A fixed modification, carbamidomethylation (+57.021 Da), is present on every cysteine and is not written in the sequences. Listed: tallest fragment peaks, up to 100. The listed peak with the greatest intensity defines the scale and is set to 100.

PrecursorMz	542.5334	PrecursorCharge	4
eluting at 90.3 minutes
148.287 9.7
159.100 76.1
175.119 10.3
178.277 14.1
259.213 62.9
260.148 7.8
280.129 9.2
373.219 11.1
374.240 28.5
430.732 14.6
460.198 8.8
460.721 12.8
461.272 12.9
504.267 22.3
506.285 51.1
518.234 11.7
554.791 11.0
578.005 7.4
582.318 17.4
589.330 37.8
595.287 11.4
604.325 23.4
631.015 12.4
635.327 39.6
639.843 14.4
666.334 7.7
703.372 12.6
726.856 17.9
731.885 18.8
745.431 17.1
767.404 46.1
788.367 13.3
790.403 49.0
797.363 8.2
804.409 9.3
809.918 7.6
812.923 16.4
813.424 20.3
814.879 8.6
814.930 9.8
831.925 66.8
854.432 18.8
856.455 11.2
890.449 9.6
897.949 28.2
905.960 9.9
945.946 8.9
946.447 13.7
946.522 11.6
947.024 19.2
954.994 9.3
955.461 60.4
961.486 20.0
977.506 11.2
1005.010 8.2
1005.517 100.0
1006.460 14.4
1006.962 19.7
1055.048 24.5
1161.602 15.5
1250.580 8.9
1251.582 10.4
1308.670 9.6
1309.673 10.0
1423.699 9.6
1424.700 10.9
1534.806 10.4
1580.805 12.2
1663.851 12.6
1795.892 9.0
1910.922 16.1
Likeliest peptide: KIDSQRDFTVASPAEFVTR
Estimated confidence: 98%
Next best: none in contention
PTMs: none; Elemental formula: C95H151N27O31; Backbone bonds with an ion: 15 of 18; Order not fixed by the main ion series: K1-I2, S12-P13, F16-V17
Ion assignments:
m/z 159.10: z1
m/z 175.12: y1
m/z 259.21: c2
m/z 260.15: z2
m/z 373.22: c6²⁺
m/z 374.24: c3
m/z 430.73: c7²⁺
m/z 461.27: c4
m/z 504.27: c8²⁺
m/z 506.29: z4
m/z 554.79: c9²⁺
m/z 589.33: c5
m/z 604.33: c10²⁺
m/z 635.33: z5
m/z 639.84: c11²⁺
m/z 731.89: c13²⁺
m/z 745.43: c6
m/z 767.40: c14²⁺
m/z 790.40: z14²⁺
m/z 831.93: c15²⁺
m/z 854.43: z15²⁺
m/z 890.45: z8
m/z 897.95: z16²⁺
m/z 954.99: c17²⁺
m/z 955.46: z17²⁺
m/z 961.49: z9
m/z 977.51: y9
m/z 1005.52: c18²⁺
m/z 1161.60: z11
m/z 1308.67: z12
m/z 1309.67: z12+H
m/z 1423.70: z13
m/z 1424.70: z13+H
m/z 1580.81: z14+H
m/z 1795.89: z16+H
m/z 1910.92: z17+H

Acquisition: organism=Mus musculus. Synaptosomes cross-linked with 1 mM DSSO, urea denaturation, DTT/iodoacetamide, Lys-C and trypsin digestion, C18 desalting, SCX fractionation; C18 reversed-phase LC, Orbitrap Fusion CID-MS2-MS3-ETD-MS2. Digestion was done with trypsin. Precursors were fragmented using ETD; instrument: LTQ Orbitrap.